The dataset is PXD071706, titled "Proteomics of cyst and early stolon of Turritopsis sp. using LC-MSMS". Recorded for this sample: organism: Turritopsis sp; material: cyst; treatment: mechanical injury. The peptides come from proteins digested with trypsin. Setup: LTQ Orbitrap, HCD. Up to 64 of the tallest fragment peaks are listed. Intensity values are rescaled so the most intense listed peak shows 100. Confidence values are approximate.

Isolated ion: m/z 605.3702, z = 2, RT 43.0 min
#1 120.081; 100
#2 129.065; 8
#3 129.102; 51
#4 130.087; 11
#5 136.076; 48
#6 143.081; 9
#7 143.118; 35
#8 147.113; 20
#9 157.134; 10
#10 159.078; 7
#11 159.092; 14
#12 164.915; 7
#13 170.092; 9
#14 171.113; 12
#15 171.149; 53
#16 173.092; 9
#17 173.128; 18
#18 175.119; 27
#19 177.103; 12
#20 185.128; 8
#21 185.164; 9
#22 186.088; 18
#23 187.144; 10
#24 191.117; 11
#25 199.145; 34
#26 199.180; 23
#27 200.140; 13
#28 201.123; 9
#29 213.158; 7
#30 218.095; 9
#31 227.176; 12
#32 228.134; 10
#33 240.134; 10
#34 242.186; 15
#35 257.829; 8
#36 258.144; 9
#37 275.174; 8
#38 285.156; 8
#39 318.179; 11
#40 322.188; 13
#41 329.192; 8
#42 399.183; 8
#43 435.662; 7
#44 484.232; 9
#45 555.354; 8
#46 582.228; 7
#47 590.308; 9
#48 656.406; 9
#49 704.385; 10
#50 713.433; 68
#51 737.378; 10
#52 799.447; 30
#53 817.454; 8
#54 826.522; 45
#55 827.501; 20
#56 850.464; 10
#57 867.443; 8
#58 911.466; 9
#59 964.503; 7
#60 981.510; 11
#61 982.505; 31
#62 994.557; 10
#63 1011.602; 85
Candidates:
- VVGQLGTILGPR | 99%
Theoretical neutral mass: 1208.7241 Da | Backbone bonds with an ion: 7 of 11 | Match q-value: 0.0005 | Observed mass: 1208.726 Da | Order not fixed by the main ion series: G3-Q4, G10-P11
Fragment matches: y(10)+ (1011.602), y(7)+ (713.433), a(2)+ (171.149), y(8)+ (826.522), b(2)+ (199.145), y(1)+ (175.119), y(10)-NH3+ (994.557), y(6)+ (656.406), VGQ internal (285.156), y(3)+ (329.192), y(5)+ (555.354)